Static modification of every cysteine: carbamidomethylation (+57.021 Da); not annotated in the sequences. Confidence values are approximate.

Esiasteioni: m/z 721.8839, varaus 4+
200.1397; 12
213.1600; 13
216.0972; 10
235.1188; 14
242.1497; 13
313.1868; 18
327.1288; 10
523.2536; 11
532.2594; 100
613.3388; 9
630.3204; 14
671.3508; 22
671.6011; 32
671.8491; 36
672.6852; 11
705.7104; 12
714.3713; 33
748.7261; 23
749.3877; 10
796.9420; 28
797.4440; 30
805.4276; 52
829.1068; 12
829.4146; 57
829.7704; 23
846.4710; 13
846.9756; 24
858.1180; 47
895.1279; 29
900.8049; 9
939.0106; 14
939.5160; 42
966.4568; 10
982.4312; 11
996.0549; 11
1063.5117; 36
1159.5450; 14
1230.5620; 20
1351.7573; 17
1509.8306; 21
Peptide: ALQSAGLEVTAIRDVTPVPHN[+0.9840]GCRPPK
Probability correct: 90%
Molecular formula: C124H206N38O39S; Calculated mass: 2883.5025 Da; Precursor error: +1.4 ppm; Backbone bonds with an ion: 11 of 26; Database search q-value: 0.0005; Observed mass: 2883.506 Da
Assigned peaks: [(714.3713, "y6"), (966.4568, "y8 +HN[+0.9840]"), (1063.5117, "y9 +P"), (532.2594, "y9++"), (630.3204, "y11++ +PV"), (672.6852, "y18+++"), (705.7104, "y19+++ +V"), (748.7261, "y20+++ +E"), (805.4276, "y22+++ +GL"), (829.1068, "y23+++ +A"), (858.1180, "y24+++ +S"), (900.8049, "y25+++ +Q"), (313.1868, "b3 +ALQ"), (216.0972, "int QS"), (235.1188, "int PH"), (242.1497, "int LQ")]

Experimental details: The origin of the sample is Staphylococcus aureus. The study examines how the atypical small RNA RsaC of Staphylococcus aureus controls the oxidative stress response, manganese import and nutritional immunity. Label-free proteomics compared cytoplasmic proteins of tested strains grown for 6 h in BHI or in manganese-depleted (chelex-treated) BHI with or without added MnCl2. Cytoplasmic protein extracts from cells grown 6 h, trypsin digestion, label-free spectral count nanoLC-MS/MS (TripleTOF 5600 or Q Exactive), in triplicate. Proteins were proteolysed with trypsin.